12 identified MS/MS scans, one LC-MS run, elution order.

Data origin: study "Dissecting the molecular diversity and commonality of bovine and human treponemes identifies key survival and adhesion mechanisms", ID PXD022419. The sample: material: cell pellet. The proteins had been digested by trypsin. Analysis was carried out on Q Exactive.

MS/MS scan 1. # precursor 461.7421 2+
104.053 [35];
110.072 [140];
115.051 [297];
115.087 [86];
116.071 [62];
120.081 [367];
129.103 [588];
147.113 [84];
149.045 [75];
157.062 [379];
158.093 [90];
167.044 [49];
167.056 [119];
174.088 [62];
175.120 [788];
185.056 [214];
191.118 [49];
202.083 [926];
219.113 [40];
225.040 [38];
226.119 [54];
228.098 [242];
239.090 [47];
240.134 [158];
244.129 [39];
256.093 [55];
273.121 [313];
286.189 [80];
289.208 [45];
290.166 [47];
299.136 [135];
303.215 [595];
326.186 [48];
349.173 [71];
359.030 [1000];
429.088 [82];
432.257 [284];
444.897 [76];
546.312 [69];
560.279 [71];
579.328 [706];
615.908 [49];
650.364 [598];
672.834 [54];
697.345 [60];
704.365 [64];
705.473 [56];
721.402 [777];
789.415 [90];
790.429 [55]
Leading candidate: SNAAFEKR
Est. probability: 99%
Mass error: +3.1 ppm
Explained intensity: 57%
Residues whose order the peaks leave open: S1-N2
Ions assigned: [(175.120, "y1"), (303.215, "y2"), (432.257, "y3"), (579.328, "y4"), (290.166, "y4 2+"), (650.364, "y5"), (721.402, "y6"), (202.083, "b2"), (273.121, "b3"), (158.093, "y1-NH3"), (286.189, "y2-NH3"), (185.056, "b2-NH3"), (256.093, "b3-NH3"), (174.088, "a2"), (191.118, "internal AF-CO"), (219.113, "internal AF"), (120.081, "immonium F")]

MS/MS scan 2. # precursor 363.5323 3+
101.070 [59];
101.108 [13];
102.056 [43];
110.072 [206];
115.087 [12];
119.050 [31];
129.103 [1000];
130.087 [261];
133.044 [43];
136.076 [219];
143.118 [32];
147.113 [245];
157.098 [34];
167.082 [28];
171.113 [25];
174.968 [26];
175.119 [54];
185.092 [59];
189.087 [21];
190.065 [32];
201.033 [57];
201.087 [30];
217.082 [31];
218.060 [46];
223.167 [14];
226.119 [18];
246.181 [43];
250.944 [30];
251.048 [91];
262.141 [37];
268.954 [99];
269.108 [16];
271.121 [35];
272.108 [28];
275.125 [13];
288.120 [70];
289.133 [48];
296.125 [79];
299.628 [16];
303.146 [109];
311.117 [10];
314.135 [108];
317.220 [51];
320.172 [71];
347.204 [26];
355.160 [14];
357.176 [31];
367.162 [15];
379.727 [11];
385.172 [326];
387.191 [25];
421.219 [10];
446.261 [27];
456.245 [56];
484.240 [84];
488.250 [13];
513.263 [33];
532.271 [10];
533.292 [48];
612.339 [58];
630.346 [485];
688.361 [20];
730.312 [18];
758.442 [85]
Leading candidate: IGC[Carbamidomethyl]KPSEAVK
Est. probability: 99%
Mass error: +5.0 ppm
Explained intensity: 66%
Residues whose order the peaks leave open: none
Ions assigned: [(147.113, "y1"), (246.181, "y2"), (317.220, "y3"), (446.261, "y4"), (533.292, "y5"), (630.346, "y6"), (758.442, "y7"), (379.727, "y7 2+"), (488.250, "y9 2+"), (171.113, "b2"), (129.103, "y1-H2O"), (130.087, "y1-NH3"), (612.339, "y6-H2O"), (143.118, "a2"), (303.146, "a3"), (288.120, "internal SEA"), (296.125, "internal PSE-H2O"), (314.135, "internal PSE"), (385.172, "internal PSEA"), (387.191, "internal SEAV"), (484.240, "internal PSEAV"), (101.108, "immonium K"), (102.056, "immonium E"), (133.044, "immonium C(cam)")]

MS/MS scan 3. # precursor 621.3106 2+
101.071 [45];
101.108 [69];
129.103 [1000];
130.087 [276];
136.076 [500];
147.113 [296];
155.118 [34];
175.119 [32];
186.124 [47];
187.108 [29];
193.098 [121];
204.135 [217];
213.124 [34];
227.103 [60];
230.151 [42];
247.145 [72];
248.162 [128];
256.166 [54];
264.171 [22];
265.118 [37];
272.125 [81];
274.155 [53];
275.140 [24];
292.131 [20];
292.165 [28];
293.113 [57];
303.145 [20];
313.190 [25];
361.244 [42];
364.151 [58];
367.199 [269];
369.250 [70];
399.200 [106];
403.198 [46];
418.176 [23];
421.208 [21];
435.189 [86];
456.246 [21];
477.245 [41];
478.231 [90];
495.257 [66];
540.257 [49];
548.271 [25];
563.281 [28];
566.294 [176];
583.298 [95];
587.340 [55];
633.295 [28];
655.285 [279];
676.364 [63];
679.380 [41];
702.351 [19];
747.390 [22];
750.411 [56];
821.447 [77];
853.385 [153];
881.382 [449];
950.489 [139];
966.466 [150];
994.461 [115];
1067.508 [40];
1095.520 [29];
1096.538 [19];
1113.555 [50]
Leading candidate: GYYRDPELTK
Est. probability: 90%
Mass error: -1.7 ppm
Explained intensity: 58%
Residues whose order the peaks leave open: G1-R4, P6-E7
Ions assigned: [(147.113, "y1"), (248.162, "y2"), (361.244, "y3"), (587.340, "y5"), (540.257, "b4"), (655.285, "b5"), (881.382, "b7"), (994.461, "b8"), (1095.520, "b9"), (129.103, "y1-H2O"), (130.087, "y1-NH3"), (230.151, "y2-H2O"), (193.098, "a2"), (853.385, "a7"), (966.466, "a8"), (101.108, "immonium K"), (136.076, "immonium Y")]
Apparently also in the isolation window: KYEAAIAQYGK/2 at m/z 621.33, with y2 204.135, b2 292.165, y3 367.199, b3 421.208, y4 495.257, b5 563.281, y5 566.294, b6 676.364, y6 679.380, y7 750.411, y8 821.447, y9 950.489, y10 1113.555

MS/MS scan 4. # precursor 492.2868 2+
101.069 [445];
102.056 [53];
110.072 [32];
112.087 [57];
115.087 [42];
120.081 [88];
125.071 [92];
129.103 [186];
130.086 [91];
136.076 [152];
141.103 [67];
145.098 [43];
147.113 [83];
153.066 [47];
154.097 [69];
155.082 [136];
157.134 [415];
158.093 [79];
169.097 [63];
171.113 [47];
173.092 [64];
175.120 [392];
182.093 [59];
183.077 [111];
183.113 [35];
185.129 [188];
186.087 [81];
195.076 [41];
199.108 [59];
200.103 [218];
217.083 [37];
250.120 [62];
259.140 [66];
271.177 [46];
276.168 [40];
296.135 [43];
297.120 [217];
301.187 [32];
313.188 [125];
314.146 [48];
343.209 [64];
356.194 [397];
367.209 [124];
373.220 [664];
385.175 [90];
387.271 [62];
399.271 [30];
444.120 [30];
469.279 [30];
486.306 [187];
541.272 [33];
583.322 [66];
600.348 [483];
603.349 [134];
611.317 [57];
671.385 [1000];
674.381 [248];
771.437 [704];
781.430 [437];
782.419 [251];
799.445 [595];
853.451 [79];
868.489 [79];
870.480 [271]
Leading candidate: LAQANLPTR
Est. probability: 99%
Mass error: +3.1 ppm
Explained intensity: 61%
Residues whose order the peaks leave open: none
Ions assigned: [(175.120, "y1"), (276.168, "y2"), (373.220, "y3"), (486.306, "y4"), (600.348, "y5"), (671.385, "y6"), (799.445, "y7"), (870.480, "y8"), (185.129, "b2"), (313.188, "b3"), (158.093, "y1-NH3"), (259.140, "y2-NH3"), (356.194, "y3-NH3"), (469.279, "y4-NH3"), (583.322, "y5-NH3"), (781.430, "y7-H2O"), (782.419, "y7-NH3"), (853.451, "y8-NH3"), (157.134, "a2"), (171.113, "internal PT-CO"), (186.087, "internal AN"), (199.108, "internal PT"), (200.103, "internal AQ"), (314.146, "internal QAN"), (112.087, "immonium R-NH3")]

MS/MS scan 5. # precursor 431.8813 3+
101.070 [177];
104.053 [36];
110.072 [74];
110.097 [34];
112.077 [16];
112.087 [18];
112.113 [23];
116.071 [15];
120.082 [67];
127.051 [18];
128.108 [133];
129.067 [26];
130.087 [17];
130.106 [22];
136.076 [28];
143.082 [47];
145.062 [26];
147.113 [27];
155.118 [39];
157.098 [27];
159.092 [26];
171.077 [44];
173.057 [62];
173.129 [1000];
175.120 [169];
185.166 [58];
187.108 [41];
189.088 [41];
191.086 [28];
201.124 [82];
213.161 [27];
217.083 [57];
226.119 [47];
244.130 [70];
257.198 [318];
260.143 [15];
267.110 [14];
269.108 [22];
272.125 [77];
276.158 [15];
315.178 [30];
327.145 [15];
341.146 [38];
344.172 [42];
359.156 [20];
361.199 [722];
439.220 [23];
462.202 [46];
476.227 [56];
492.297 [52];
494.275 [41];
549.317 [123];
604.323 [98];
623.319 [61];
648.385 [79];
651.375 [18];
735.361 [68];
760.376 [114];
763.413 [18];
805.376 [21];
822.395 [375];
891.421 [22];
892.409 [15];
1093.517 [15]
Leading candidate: TVDGVSMKDWR
Est. probability: 99%
Mass error: +2.9 ppm
Explained intensity: 60%
Residues whose order the peaks leave open: T1-V2, D3-V5
Ions assigned: [(175.120, "y1"), (361.199, "y2"), (476.227, "y3"), (604.323, "y4"), (735.361, "y5"), (822.395, "y6"), (1093.517, "y9"), (201.124, "b2"), (344.172, "y2-NH3"), (805.376, "y6-NH3"), (173.129, "a2"), (145.062, "internal DG-CO"), (157.098, "internal GV"), (173.057, "internal DG"), (187.108, "internal VS"), (244.130, "internal KD"), (260.143, "internal MK"), (272.125, "internal VDG"), (359.156, "internal DGVS"), (462.202, "internal SMKD"), (104.053, "immonium M"), (112.087, "immonium R-NH3"), (159.092, "immonium W")]
Apparently also in the isolation window: TVSIMHETFAR/3 at m/z 431.22, with y4 494.275, y5 623.319, y6 760.376, y7 891.421

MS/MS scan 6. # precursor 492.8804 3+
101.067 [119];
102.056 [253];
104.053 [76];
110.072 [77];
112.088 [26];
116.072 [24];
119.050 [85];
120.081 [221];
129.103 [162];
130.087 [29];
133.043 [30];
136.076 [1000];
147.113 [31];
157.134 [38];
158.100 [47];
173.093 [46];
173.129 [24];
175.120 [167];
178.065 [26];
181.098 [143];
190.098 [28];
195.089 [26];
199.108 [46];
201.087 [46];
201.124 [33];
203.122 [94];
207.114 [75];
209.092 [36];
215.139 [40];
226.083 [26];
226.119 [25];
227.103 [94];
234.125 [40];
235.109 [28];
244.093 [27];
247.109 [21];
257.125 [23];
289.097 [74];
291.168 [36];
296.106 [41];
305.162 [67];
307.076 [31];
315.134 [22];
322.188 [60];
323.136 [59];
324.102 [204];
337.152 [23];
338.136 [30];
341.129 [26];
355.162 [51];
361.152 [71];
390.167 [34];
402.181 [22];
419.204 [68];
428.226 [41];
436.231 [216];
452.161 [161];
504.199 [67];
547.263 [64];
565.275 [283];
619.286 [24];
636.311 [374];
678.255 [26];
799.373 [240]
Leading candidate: YC[Carbamidomethyl]QPEYAENFR
Est. probability: 99%
Mass error: +3.7 ppm
Explained intensity: 72%
Residues whose order the peaks leave open: Y1-C2, P4-E5
Ions assigned: [(175.120, "y1"), (322.188, "y2"), (436.231, "y3"), (565.275, "y4"), (636.311, "y5"), (799.373, "y6"), (324.102, "b2"), (452.161, "b3"), (678.255, "b5"), (305.162, "y2-NH3"), (419.204, "y3-NH3"), (547.263, "y4-H2O"), (619.286, "y5-NH3"), (296.106, "a2"), (173.093, "internal AE-CO"), (199.108, "internal PE-CO"), (201.087, "internal AE"), (207.114, "internal YA-CO"), (209.092, "internal PE-H2O"), (226.083, "internal EN-H2O"), (226.119, "internal QP"), (227.103, "internal PE"), (235.109, "internal YA"), (244.093, "internal EN"), (289.097, "internal C[Carbamidomethyl]Q"), (337.152, "internal QPE-H2O"), (355.162, "internal QPE"), (390.167, "internal PEY"), (102.056, "immonium E"), (112.088, "immonium R-NH3"), (120.081, "immonium F"), (133.043, "immonium C(cam)"), (136.076, "immonium Y")]

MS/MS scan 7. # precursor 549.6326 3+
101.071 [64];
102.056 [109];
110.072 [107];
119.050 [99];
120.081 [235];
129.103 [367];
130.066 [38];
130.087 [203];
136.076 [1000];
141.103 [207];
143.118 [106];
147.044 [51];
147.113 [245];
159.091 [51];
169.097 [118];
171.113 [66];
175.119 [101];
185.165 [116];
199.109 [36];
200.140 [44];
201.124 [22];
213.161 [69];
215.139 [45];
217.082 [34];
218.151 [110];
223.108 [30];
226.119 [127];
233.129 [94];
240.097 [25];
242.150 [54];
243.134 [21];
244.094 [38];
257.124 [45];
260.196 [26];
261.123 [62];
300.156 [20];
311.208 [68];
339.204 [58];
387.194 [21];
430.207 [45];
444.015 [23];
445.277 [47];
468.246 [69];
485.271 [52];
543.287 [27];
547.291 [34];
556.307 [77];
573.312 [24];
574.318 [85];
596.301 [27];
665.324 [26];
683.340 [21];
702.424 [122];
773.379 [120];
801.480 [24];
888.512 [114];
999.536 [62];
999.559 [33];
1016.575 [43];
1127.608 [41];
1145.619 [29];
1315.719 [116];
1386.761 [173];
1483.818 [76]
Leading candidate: YPAGLEQSVKENLAK
Est. probability: 99%
Mass error: +5.1 ppm
Explained intensity: 75%
Residues whose order the peaks leave open: G4-L5, N12-L13
Ions assigned: [(147.113, "y1"), (218.151, "y2"), (445.277, "y4"), (574.318, "y5"), (702.424, "y6"), (801.480, "y7"), (888.512, "y8"), (1016.575, "y9"), (1145.619, "y10"), (573.312, "y10 2+"), (1315.719, "y12"), (1386.761, "y13"), (1483.818, "y14"), (261.123, "b2"), (129.103, "y1-H2O"), (130.087, "y1-NH3"), (200.140, "y2-H2O"), (201.124, "y2-NH3"), (556.307, "y5-H2O"), (999.536, "y9-NH3"), (1127.608, "y10-H2O"), (233.129, "a2"), (141.103, "internal PA-CO"), (143.118, "internal GL-CO"), (169.097, "internal PA"), (171.113, "internal GL"), (215.139, "internal LE-CO"), (226.119, "internal PAG"), (242.150, "internal AGL"), (243.134, "internal LE"), (244.094, "internal EN"), (300.156, "internal GLE"), (339.204, "internal PAGL"), (468.246, "internal PAGLE"), (485.271, "internal KENL"), (596.301, "internal PAGLEQ"), (101.071, "immonium Q"), (102.056, "immonium E"), (136.076, "immonium Y")]

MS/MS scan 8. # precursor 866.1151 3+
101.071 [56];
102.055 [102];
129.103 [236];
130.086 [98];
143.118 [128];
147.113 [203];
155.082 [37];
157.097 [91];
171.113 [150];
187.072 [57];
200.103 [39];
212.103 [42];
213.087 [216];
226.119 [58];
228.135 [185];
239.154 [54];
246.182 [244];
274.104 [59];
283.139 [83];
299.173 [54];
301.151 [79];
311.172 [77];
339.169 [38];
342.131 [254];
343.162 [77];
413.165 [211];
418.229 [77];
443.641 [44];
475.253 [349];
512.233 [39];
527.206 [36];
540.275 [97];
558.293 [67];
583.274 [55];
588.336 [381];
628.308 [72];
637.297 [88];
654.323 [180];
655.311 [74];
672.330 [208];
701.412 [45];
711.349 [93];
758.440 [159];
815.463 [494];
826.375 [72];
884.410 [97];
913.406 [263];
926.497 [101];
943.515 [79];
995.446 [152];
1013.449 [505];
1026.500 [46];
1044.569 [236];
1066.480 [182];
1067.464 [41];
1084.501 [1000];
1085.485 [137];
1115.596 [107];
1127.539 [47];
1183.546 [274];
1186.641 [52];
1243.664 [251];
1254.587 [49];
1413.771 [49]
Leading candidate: EGSKGVNPDEAVAVGAATQGGILGGDVK
Est. probability: 99%
Mass error: +3.6 ppm
Explained intensity: 88%
Residues whose order the peaks leave open: E1-G2, K4-V6, P8-D9, G25-D26
Ions assigned: [(147.113, "y1"), (246.182, "y2"), (418.229, "y4"), (475.253, "y5"), (588.336, "y6"), (701.412, "y7"), (758.440, "y8"), (815.463, "y9"), (943.515, "y10"), (1044.569, "y11"), (1115.596, "y12"), (1186.641, "y13"), (1243.664, "y14"), (1413.771, "y16"), (187.072, "b2"), (274.104, "b3"), (558.293, "b6"), (672.330, "b7"), (884.410, "b9"), (1013.449, "b10"), (1084.501, "b11"), (1183.546, "b12"), (1254.587, "b13"), (129.103, "y1-H2O"), (130.086, "y1-NH3"), (926.497, "y10-NH3"), (540.275, "b6-H2O"), (654.323, "b7-H2O"), (655.311, "b7-NH3"), (995.446, "b10-H2O"), (1066.480, "b11-H2O"), (1067.464, "b11-NH3"), (583.274, "b12-H2O 2+"), (102.055, "a1"), (143.118, "internal AV-CO"), (157.097, "internal GV"), (171.113, "internal AV"), (200.103, "internal GAA"), (212.103, "internal NP"), (213.087, "internal PD"), (228.135, "internal AVG"), (283.139, "internal ATQ-H2O"), (299.173, "internal AVGA"), (301.151, "internal ATQ"), (311.172, "internal VNP"), (342.131, "internal PDE"), (343.162, "internal LGGD"), (413.165, "internal PDEA"), (512.233, "internal PDEAV"), (101.071, "immonium Q")]

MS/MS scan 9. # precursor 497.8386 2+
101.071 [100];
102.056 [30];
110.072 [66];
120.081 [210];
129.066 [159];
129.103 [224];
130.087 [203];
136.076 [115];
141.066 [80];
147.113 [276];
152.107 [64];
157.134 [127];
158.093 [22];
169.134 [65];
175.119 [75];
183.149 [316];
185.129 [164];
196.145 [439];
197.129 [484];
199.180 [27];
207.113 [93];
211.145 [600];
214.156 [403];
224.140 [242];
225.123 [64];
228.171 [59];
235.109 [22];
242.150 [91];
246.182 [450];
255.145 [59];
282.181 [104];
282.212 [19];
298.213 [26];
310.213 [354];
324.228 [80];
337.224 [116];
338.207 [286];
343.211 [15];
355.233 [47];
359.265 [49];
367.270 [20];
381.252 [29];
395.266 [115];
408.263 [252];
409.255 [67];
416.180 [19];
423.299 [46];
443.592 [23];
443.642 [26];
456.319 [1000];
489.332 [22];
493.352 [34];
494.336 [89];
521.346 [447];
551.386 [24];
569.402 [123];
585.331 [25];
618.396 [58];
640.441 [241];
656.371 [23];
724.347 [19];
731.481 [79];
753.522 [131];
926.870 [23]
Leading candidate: QLLALPLVK
Est. probability: 99%
Mass error: +4.0 ppm
Explained intensity: 74%
Residues whose order the peaks leave open: Q1-L2
Ions assigned: [(147.113, "y1"), (246.182, "y2"), (359.265, "y3"), (456.319, "y4"), (569.402, "y5"), (640.441, "y6"), (753.522, "y7"), (242.150, "b2"), (355.233, "b3"), (129.103, "y1-H2O"), (130.087, "y1-NH3"), (228.171, "y2-H2O"), (224.140, "b2-H2O"), (225.123, "b2-NH3"), (337.224, "b3-H2O"), (338.207, "b3-NH3"), (408.263, "b4-H2O"), (521.346, "b5-H2O"), (618.396, "b6-H2O"), (731.481, "b7-H2O"), (101.071, "a1"), (214.156, "a2"), (489.332, "precursor-NH3 2+"), (157.134, "internal LA-CO"), (183.149, "internal LP-CO"), (185.129, "internal LA"), (211.145, "internal LP"), (282.181, "internal ALP"), (298.213, "internal LLA"), (310.213, "internal PLV"), (324.228, "internal LPL"), (395.266, "internal LALP"), (423.299, "internal LPLV")]

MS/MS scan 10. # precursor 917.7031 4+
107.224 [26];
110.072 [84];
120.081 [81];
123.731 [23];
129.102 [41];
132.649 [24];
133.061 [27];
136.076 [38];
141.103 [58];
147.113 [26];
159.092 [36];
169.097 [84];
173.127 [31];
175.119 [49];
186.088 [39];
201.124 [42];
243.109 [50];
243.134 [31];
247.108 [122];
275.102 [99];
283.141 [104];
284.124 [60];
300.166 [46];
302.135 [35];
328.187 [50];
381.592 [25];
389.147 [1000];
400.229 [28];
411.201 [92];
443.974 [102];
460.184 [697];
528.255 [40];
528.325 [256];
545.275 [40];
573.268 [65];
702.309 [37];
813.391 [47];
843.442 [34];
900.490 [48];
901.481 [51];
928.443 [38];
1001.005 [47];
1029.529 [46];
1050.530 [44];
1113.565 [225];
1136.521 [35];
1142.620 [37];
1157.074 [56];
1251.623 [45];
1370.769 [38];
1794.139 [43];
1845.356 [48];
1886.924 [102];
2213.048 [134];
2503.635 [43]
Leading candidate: [Gln->pyro-Glu]-QYNAIEATAPANQVDVLLFNDFHGNVAEDARPGK
Est. probability: 90%
Mass error: +3.5 ppm
Explained intensity: 74%
Residues whose order the peaks leave open: Q1-Y2, A7-Q13, V14-L17, L18-H23, G24-V26, A27-D29, A30-G33
Ions assigned: [(147.113, "y1"), (528.325, "y5"), (843.442, "y8"), (1113.565, "y11"), (1886.924, "y17"), (1157.074, "y21 2+"), (275.102, "b2"), (389.147, "b3"), (460.184, "b4"), (573.268, "b5"), (702.309, "b6"), (129.102, "y1-H2O"), (247.108, "a2"), (545.275, "a5"), (141.103, "internal AP-CO"), (169.097, "internal AP"), (186.088, "internal NA"), (243.109, "internal NQ"), (243.134, "internal IE"), (283.141, "internal PAN"), (284.124, "internal EAT-H2O"), (302.135, "internal EAT"), (328.187, "internal DVL"), (411.201, "internal PANQ"), (110.072, "immonium H"), (120.081, "immonium F"), (136.076, "immonium Y")]

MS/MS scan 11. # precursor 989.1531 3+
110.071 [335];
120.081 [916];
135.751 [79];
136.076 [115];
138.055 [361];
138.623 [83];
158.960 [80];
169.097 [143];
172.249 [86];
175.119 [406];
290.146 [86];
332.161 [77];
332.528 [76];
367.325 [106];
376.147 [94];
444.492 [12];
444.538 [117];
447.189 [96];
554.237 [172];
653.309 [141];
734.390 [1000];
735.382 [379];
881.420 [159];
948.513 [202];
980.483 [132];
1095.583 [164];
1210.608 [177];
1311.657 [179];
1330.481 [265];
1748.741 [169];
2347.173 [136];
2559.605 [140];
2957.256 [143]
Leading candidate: GDMIHVLDVFNANDLTDFTIPAYIDR
Est. probability: 90%
Mass error: +1.6 ppm
Explained intensity: 65%
Residues whose order the peaks leave open: G1-H5, L7-D8, F10-L15, T19-I20, P21-I24
Ions assigned: [(175.119, "y1"), (290.146, "y2"), (734.390, "y6"), (948.513, "y8"), (1095.583, "y9"), (1210.608, "y10"), (1311.657, "y11"), (554.237, "b5"), (653.309, "b6"), (881.420, "b8"), (980.483, "b9"), (169.097, "internal PA"), (332.161, "internal PAY"), (110.071, "immonium H"), (120.081, "immonium F"), (136.076, "immonium Y")]

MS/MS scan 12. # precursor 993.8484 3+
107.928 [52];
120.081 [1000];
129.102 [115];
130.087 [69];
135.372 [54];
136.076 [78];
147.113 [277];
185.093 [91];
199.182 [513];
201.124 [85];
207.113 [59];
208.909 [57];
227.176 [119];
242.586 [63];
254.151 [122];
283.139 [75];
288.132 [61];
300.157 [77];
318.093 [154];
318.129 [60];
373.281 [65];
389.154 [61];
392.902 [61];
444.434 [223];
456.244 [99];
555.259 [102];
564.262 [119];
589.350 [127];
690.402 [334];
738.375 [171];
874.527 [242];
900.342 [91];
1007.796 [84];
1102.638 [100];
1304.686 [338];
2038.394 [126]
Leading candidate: LINDPNATM[Oxidation]GTIASFISDDIALTTDLLK
Est. probability: 90%
Mass error: +2.5 ppm
Explained intensity: 73%
Residues whose order the peaks leave open: N3-D4, P5-A7, T8-I16, S17-D18, D19-I20, A21-L22, T24-D25
Ions assigned: [(147.113, "y1"), (373.281, "y3"), (589.350, "y5"), (690.402, "y6"), (874.527, "y8"), (1102.638, "y10"), (1304.686, "y12"), (227.176, "b2"), (456.244, "b4"), (738.375, "b7"), (129.102, "y1-H2O"), (130.087, "y1-NH3"), (199.182, "a2"), (201.124, "internal IS"), (283.139, "internal PNA"), (300.157, "internal DIA"), (318.093, "internal SDD"), (318.129, "internal TTD"), (120.081, "immonium F")]